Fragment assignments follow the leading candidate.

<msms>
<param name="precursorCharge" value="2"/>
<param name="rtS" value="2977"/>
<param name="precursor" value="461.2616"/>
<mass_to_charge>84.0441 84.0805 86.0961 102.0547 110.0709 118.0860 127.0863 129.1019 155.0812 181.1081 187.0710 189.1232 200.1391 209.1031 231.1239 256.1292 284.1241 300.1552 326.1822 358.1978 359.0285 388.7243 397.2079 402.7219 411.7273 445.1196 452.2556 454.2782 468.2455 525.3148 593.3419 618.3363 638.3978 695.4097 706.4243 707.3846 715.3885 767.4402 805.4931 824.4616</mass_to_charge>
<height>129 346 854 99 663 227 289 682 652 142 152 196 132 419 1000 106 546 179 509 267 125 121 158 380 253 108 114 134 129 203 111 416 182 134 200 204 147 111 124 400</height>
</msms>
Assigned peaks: 118.0860 y1, 189.1232 y2, 326.1822 y3, 454.2782 y4, 525.3148 y5, 638.3978 y6, 767.4402 y7, 824.4616 y8, 155.0812 b2, 284.1241 b3, 397.2079 b4, 468.2455 b5, 402.7219 b8(2+), 715.3885 b7-H2O, 358.1978 b7-H2O(2+), 127.0863 a2, 256.1292 a3, 452.2556 prec-H2O(2+), 181.1081 HA-CO internal, 187.0710 GE internal, 200.1391 AK internal, 209.1031 HA internal, 300.1552 GEL internal, 84.0441 imm(E-H2O), 84.0805 imm(K-NH3), 86.0961 imm(L/I), 102.0547 imm(E), 110.0709 imm(H)
Proposed peptides:
- PGELAKHAV, near certain, 99%
PTMs: none; Formula: C41H68N12O12; Calculated monoisotopic mass: 920.5080 Da; Matched intensity: 69%; Cleavages seen: 8 of 8; Observed mass: 920.509 Da

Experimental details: The sample material stems from Homo sapiens. The study characterises the HLA class I immunopeptidome of an Ewing sarcoma cell line expressing HLA-A*02:01 to find presented epitopes of the tumour-associated antigen LOXHD1. Cells were analysed before and after interferon gamma exposure, and the eluted peptides were fractionated into pools before LC-MS. No digest: the peptides were measured without adding a protease. Measured on Orbitrap Fusion (HCD).